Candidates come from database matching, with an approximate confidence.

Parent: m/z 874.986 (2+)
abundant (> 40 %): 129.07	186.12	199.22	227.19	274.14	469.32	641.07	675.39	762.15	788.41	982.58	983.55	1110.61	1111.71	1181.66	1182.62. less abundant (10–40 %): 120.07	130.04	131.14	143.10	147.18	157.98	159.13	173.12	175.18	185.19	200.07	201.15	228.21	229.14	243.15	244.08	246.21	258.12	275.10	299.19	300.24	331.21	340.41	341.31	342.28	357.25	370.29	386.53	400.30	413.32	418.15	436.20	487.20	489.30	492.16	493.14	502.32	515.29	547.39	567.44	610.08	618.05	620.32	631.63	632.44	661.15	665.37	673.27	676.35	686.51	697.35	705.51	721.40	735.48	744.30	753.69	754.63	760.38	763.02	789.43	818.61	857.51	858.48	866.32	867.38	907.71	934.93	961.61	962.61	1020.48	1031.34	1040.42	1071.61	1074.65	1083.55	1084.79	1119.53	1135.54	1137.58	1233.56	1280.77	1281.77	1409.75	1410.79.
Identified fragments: 175.18 [y1] | 274.14 [y2] | 489.30 [y4] | 675.39 [y6] | 788.41 [y7] | 982.58 [y8] | 1110.61 [y9] | 1181.66 [y10] | 1280.77 [y11] | 641.07 [y11++] | 1409.75 [y12] | 705.51 [y12++] | 762.15 [y13++] | 818.61 [y14++] | 227.19 [b2] | 340.41 [b3] | 469.32 [b4] | 961.61 [b8] | 1074.65 [b9] | 357.25 [y3-H2O] | 199.22 [a2] | 866.32 [prec-H2O++] | 789.43 [y7 M+1] | 983.55 [y8 M+1] | 1111.71 [y9 M+1] | 1182.62 [y10 M+1]
Sequences that fit:
- LILEVAQH(cam)LGENTVR, 90%
Modified residues: carbamidomethylation on H8 | Elemental formula: C76H129N23O24 | Intensity explained: 42% | Cleavages seen: 12 of 14 | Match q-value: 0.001 | Source protein: ATP synthase subunit beta (A0A913WY50) | Residues: 107-121 | Precursor neutral mass: 1747.957 Da | Residues the ladder does not order: G10-E11, N12-T13

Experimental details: Organism of origin: Exaiptasia diaphana. The sample: material: host tissue fraction (symbionts removed). Digestion was done with trypsin. MS/MS on Orbitrap Fusion Lumos, fragmentation by HCD. Fragment masses are of low resolution, good to about 0.5 m/z.